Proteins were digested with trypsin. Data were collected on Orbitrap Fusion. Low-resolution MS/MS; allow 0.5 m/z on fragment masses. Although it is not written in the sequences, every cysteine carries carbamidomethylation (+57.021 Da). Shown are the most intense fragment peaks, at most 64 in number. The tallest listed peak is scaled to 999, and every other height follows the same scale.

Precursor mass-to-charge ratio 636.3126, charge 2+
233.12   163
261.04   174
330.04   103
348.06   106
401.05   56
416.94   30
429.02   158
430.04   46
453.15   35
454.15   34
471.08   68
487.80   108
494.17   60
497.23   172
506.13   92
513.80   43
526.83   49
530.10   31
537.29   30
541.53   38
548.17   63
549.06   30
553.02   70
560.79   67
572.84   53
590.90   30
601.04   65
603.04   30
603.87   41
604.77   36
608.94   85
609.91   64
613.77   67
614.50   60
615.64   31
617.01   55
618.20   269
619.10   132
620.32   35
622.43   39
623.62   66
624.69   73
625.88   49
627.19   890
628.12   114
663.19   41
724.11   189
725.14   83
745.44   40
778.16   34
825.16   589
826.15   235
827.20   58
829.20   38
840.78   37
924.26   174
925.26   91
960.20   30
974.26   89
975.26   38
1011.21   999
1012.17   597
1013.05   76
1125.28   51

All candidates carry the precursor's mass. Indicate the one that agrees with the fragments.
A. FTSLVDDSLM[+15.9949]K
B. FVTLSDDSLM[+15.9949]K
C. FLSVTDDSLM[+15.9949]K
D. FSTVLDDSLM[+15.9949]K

C. Ion types: b and y; matched: 7 for A, 9 for B, 13 for C and 7 for D.

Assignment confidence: 99%
Annotated peaks: 233.12 a2; 261.04 b2; 330.04 b3-18; 348.06 b3; 429.02 b4-18; 494.17 y4; 497.23 y9-18^2+; 506.13 y9^2+; 530.10 b5-18; 548.17 b5; 549.06 b5 isotope; 627.19 p-18^2+; 663.19 b6; 724.11 y6; 725.14 y6 isotope; 778.16 b7; 825.16 y7; 826.15 y7 isotope; 924.26 y8; 925.26 y8 isotope; 960.20 b9-18; 1011.21 y9; 1012.17 y9 isotope; 1125.28 b10